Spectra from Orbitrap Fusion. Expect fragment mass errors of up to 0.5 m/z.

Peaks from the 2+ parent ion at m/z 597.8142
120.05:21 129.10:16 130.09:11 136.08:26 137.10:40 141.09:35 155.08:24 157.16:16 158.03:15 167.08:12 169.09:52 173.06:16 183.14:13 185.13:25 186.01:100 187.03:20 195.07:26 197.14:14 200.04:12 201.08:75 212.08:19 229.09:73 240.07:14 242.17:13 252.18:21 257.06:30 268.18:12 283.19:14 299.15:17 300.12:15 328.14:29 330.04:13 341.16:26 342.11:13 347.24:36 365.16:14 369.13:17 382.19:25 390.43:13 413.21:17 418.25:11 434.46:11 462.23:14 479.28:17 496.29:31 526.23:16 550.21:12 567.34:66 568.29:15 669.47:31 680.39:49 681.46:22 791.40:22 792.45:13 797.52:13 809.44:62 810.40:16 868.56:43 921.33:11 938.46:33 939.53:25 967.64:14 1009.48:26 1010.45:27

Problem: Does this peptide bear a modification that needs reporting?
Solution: Yes. To report: a heavy SILAC label on K11.

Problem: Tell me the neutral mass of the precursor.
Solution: Result 1193.614 Da; calc: (m/z − 1.00728) × 2.

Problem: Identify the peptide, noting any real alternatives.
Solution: ANAEELANNLK(+8)
Probability correct: 0.99

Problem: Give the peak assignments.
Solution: y1 at 155.08, y2 at 268.18, y3 at 382.19, y4 at 496.29, y5 at 567.34, y6 at 680.39, y7 at 809.44, y8 at 938.46, y9 at 1009.48, b2 at 186.01, b3 at 257.06, y1-18 at 137.10, y3-17 at 365.16, y4-17 at 479.28, y7-18 at 791.40, b2-17 at 169.09, b3-17 at 240.07, b4-17 at 369.13, a3 at 229.09, y5 M+1 at 568.29, y6 M+1 at 681.46, y7-18 M+1 at 792.45, y7 M+1 at 810.40

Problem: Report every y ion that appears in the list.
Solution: y1, y2, y3, y4, y5, y6, y7, y8 and y9.

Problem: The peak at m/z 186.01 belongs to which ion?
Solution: The peak at m/z 186.01 comes from b2, that is, the first 2 residues (AN), charge 1+.

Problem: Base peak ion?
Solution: mz=186.01; ion=b2; description=the first 2 residues (AN), charge 1+